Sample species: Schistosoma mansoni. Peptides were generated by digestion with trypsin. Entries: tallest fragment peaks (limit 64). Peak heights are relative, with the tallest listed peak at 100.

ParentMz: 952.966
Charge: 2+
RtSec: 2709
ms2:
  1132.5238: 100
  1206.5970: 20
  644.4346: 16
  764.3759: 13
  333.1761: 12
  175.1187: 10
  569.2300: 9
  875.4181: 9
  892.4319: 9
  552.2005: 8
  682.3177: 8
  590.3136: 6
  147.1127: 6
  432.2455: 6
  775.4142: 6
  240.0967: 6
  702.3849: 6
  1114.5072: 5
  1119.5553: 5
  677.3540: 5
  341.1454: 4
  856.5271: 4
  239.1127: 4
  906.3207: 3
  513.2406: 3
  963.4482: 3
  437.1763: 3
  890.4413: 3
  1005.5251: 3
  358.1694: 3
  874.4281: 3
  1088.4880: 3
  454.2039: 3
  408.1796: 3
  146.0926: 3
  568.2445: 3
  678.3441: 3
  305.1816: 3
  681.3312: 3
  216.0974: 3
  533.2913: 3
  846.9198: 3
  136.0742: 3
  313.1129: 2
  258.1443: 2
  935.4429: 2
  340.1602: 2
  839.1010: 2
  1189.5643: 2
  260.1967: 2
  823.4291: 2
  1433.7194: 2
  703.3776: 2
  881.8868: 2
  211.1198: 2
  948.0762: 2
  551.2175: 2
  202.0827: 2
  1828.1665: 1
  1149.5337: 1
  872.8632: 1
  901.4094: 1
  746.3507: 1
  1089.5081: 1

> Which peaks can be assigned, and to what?
147.1127  y1 +K
333.1761  y3 +GE
432.2455  y4 +V
533.2913  y5 +T
590.3136  y6 +G
677.3540  y7 +S
764.3759  y8 +S
892.4319  y9 +Q
1005.5251  y10 +I
1119.5553  y11 +N
1206.5970  y12 +S
1433.7194  y14 +NI
358.1694  b3 +QQT
258.1443  y2-H2O
874.4281  y9-H2O
875.4181  y9-NH3
1189.5643  y12-NH3
239.1127  b2-H2O
240.0967  b2-NH3
340.1602  b3-H2O
341.1454  b3-NH3
454.2039  b4-H2O
568.2445  b5-H2O
569.2300  b5-NH3
681.3312  b6-H2O
682.3177  b6-NH3
202.0827  SN internal
216.0974  TN internal

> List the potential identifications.
QQTNNISNIQSSGTVGEK, confident

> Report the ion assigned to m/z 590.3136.
What appears at m/z 590.3136 is y6, namely the last 6 residues (GTVGEK), charge 1+.

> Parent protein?
Protein transport protein sec16 (A0A5K4FBX4), residues 350 to 367 (not unique: other genes encoding it, 1).

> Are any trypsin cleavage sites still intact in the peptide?
There are none.

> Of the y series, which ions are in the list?
y1, y3, y4, y5, y6, y7, y8, y9, y10, y11, y12 and y14.